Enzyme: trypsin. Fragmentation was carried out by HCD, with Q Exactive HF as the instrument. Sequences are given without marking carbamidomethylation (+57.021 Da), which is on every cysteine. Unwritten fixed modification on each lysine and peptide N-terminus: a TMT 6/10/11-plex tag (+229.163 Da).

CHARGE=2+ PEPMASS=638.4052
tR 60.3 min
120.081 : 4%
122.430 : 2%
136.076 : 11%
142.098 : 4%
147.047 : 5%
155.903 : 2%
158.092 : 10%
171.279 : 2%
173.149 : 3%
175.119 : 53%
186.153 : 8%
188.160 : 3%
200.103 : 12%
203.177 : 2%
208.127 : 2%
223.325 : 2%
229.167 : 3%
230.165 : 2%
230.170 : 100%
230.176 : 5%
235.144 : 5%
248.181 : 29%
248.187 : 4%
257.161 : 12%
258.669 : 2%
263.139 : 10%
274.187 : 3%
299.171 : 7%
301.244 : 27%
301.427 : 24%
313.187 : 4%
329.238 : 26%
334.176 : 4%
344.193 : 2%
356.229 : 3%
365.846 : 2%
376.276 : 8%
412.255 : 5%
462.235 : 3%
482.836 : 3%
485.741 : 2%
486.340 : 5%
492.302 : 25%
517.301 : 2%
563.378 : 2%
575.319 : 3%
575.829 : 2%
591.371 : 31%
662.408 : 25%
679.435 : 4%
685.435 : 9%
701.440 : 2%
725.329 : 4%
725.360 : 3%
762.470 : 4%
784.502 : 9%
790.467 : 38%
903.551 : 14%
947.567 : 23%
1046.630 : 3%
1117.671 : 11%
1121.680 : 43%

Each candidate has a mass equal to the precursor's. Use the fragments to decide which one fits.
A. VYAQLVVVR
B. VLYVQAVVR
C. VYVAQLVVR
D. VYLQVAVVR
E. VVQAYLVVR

Answer: C (VYVAQLVVR).

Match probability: 99%
Matched peaks:
136.076,immonium Y
158.092,y1-NH3
175.119,y1
200.103,int AQ
230.170,whole tag
235.144,int YV-CO
257.161,y2-NH3
263.139,int YV
274.187,y2
299.171,int VAQ
301.244,a1
313.187,int AQL
329.238,b1
334.176,int YVA
356.229,y3-NH3
412.255,int VAQL
462.235,int YVAQ
486.340,y4
492.302,b2
563.378,a3
591.371,b3
662.408,b4
685.435,y6
762.470,a5
784.502,y7
790.467,b5
903.551,b6
947.567,y8